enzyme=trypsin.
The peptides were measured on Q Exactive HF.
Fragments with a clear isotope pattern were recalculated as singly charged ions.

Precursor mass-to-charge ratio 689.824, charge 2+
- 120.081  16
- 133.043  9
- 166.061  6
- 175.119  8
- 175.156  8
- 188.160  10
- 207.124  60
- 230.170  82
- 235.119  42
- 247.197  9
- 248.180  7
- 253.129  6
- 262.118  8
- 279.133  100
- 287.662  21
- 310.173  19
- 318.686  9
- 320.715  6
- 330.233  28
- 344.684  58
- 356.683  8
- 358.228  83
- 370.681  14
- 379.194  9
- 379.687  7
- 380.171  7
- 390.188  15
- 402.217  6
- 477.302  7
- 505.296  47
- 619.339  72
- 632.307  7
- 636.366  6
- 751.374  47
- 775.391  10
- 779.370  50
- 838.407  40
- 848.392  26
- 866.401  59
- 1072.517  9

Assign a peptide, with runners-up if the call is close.
(tmt)-QFNC(cam)SPHPY
Conf.: 0.99

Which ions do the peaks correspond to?
120.081 (Imm-F); 133.043 (Imm-C(cam)); 207.124 (int. PH-CO); 230.170 (tag ion); 235.119 (int. PH); 262.118 (int. FN); 279.133 (y2+); 330.233 (a1+); 358.228 (b1+); 477.302 (a2+); 505.296 (b2+); 619.339 (b3+); 751.374 (a4+); 779.370 (b4+); 838.407 (a5+); 848.392 (b5-H2O+); 866.401 (b5+)

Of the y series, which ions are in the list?
y2.

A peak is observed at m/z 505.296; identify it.
At m/z 505.296 the ion is b2+, which denotes the first 2 residues (QF), charge 1+.